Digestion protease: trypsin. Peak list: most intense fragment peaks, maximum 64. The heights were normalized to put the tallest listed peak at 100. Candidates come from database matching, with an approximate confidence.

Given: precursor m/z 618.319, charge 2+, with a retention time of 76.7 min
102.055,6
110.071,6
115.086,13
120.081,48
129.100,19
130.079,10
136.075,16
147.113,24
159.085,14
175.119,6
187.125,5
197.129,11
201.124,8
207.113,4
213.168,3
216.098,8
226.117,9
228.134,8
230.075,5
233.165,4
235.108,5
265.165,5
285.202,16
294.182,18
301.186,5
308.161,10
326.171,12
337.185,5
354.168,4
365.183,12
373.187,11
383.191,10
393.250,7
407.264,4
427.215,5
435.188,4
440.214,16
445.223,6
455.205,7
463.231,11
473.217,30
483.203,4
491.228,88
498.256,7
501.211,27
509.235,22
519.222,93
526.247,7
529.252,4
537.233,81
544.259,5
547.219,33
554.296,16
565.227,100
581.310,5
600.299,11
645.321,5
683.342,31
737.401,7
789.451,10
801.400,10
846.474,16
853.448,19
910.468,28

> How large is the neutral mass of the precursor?
By the relation M = (m/z − 1.00728) × 2, M is 1234.623 Da.

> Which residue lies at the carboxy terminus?
Lysine (K).

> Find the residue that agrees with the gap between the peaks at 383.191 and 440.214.
The spacing of 57.023 matches glycine (G), whose residue mass is 57.021.

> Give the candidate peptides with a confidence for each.
[Gln->pyro-Glu]-QLTGGIEM[Oxidation]LFK
Posterior probability: 99%
Lower-ranked matches: -

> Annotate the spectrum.
y1 +K: 147.113
y2 +F: 294.182
y3 +L: 407.264
y4 +M[Oxidation]: 554.296
y5 +E: 683.342
y7 +GI: 853.448
y8 +G: 910.468
b3 +[Gln->pyro-Glu]-QLT: 326.171
b4 +G: 383.191
b5 +G: 440.214
y1-H2O: 129.100
y7-CH4SO: 789.451
y8-CH4SO: 846.474
b2-H2O: 207.113
b3-H2O: 308.161
b4-H2O: 365.183
a2: 197.129
TGG internal: 216.098
GGI internal: 228.134
immonium E: 102.055
immonium F: 120.081

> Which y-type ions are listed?
y1, y2, y3, y4, y5, y7 and y8.

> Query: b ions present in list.
b3, b4 and b5.

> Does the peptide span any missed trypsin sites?
Missed cleavages: none.

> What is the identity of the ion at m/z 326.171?
m/z 326.171 corresponds to b3, i.e. the first 3 residues (QLT), charge 1+.